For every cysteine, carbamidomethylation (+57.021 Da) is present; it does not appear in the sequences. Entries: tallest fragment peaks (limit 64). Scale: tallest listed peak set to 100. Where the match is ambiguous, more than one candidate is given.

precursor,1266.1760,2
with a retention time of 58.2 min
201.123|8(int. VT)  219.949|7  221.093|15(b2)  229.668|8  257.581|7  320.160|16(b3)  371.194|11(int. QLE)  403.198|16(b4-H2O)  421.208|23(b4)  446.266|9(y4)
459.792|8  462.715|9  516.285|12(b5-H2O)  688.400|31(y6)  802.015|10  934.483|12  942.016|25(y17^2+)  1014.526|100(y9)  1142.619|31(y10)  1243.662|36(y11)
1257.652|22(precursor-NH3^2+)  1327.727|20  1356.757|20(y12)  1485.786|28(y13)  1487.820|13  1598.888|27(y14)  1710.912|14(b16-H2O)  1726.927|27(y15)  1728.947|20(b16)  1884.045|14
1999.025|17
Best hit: GYVTIDGVQLELTKPNDIETLGR - 99%
Theoretical neutral mass: 2530.3279 Da
Precursor mass error: +3.8 ppm
Explained intensity: 79%
Order taken from the database: G1-Y2, I5-D6, G7-V8, P15-N16, I18-E19, T20-R23

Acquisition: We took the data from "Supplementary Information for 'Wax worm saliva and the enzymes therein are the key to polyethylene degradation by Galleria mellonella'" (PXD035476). The sample was obtained from Galleria mellonella. Cleavage enzyme: trypsin. Spectrometer: Q Exactive HF.